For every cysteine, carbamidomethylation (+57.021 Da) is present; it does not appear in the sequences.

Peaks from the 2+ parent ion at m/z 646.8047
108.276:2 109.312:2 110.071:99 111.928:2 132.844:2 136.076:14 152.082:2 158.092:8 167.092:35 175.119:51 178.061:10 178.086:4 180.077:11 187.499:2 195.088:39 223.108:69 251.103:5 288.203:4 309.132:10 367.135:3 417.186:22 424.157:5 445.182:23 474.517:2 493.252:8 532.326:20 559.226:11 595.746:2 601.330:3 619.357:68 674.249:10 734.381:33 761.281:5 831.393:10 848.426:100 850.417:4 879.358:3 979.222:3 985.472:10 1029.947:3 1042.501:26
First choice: SYGHNDSPFLR (confidence 0.99)
Calculated monoisotopic mass: 1291.5945 Da
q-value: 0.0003
Measured neutral mass: 1291.595 Da
Interpreted peaks: 175.119 [y1], 288.203 [y2], 532.326 [y4], 619.357 [y5], 734.381 [y6], 848.426 [y7], 985.472 [y8], 493.252 [y8(2+)], 1042.501 [y9], 251.103 [b2], 445.182 [b4], 559.226 [b5], 674.249 [b6], 761.281 [b7], 158.092 [y1-17], 831.393 [y7-17], 223.108 [a2], 417.186 [a4], 167.092 [int. GH-28], 195.088 [int. GH], 309.132 [int. GHN], 367.135 [int. HND], 424.157 [int. GHND], 110.071 [imm(H)], 136.076 [imm(Y)]

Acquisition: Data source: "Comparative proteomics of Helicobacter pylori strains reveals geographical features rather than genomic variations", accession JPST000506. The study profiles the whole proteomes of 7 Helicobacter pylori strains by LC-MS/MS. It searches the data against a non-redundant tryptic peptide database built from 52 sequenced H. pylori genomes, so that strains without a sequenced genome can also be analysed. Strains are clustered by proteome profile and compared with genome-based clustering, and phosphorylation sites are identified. Conditions of this sample: organism: Helicobacter pylori. Cleaved with trypsin.